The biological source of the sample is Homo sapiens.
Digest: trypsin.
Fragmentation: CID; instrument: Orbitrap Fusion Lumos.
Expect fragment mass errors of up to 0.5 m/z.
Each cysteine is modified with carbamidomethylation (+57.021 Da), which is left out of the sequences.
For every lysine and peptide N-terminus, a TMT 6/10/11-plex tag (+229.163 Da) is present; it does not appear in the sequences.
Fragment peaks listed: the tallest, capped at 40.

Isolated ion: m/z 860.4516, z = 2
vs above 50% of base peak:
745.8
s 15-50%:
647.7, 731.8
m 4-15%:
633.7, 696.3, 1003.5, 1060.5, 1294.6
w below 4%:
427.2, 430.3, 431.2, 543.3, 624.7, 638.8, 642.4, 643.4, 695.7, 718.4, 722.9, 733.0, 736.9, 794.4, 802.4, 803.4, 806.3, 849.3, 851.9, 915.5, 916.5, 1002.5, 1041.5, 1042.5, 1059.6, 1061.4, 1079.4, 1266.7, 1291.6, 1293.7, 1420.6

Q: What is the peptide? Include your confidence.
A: AELVCLSGPHPVPD
Posterior probability: 0.99

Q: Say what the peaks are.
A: 427.2 y(4) | 430.3 b(2) | 543.3 b(3) | 642.4 b(4) | 647.7 b(10) 2+ | 696.3 b(11) 2+ | 745.8 b(12) 2+ | 915.5 b(6) | 1002.5 b(7) | 1059.6 b(8) | 1060.5 y(10)-H2O | 1061.4 y(10)-H2O isotope | 1293.7 b(10)

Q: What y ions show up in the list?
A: y4.